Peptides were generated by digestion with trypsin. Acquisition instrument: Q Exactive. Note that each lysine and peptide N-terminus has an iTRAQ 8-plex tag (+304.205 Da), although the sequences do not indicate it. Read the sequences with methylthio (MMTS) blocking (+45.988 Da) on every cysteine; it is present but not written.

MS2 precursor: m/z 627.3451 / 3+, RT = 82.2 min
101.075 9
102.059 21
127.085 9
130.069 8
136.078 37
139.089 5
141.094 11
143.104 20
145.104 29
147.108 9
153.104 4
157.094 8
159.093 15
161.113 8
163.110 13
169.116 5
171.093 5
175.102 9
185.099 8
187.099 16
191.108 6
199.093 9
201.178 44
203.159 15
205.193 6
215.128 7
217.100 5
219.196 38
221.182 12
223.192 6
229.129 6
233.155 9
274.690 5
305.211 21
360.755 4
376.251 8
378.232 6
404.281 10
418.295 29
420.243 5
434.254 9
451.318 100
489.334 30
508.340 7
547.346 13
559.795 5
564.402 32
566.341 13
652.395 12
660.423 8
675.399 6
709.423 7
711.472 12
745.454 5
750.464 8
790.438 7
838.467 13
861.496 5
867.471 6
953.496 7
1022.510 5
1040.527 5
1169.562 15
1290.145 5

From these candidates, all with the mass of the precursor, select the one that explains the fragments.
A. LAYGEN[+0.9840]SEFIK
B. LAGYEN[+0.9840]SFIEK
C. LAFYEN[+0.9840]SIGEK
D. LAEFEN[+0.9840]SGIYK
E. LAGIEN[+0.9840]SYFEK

Best fit: A
Matched ions (b and y): 11 for A, 7 for B, 4 for C, 3 for D and 3 for E.

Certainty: 99%
Fragment matches:
136.078 imm(Y)
305.211 intact tag
418.295 b1
451.318 y1
489.334 b2
564.402 y2
652.395 b3
709.423 b4
711.472 y3
838.467 b5
953.496 b6
1022.510 b7-H2O
1040.527 b7
1169.562 b8